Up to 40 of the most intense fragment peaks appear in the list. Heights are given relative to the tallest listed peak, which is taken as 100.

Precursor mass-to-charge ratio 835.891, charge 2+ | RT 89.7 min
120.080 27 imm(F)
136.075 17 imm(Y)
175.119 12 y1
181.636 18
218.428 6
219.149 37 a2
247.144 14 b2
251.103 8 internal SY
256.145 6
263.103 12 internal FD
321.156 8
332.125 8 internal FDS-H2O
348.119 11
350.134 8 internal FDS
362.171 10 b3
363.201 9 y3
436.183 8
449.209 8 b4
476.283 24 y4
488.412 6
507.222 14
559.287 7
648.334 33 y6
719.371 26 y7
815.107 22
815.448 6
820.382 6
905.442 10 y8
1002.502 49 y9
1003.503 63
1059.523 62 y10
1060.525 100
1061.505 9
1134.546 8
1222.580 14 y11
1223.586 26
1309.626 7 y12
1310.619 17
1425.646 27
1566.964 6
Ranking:
  VFDSYGPWAGDISTR | very strong
Modifications: none | Molecular formula: C76H107N19O24 | Share of listed intensity explained: 51% | Precursor neutral mass: 1669.767 Da | Cleavage: one end was not made by the enzyme | Stretches of unproven order: V1-F2, G10-D11, S13-T14

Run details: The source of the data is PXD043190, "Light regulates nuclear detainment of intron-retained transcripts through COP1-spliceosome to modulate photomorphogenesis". Species of origin: Arabidopsis thaliana. Immunoprecipitation of tagged DCS proteins, on-bead Lys-C/trypsin digestion, StageTip cleanup; Easy-nLC 1200 with a 35 cm C18 column, 75 min gradient; Orbitrap Eclipse DDA with HCD fragmentation and ion-trap MS2. Recorded for this sample: genotype: DCS1 overexpression (YFP tag); treatment: immunoprecipitation bait DCS1 (YFP tag). Peptides were generated by digestion with trypsin. Fragmentation: HCD.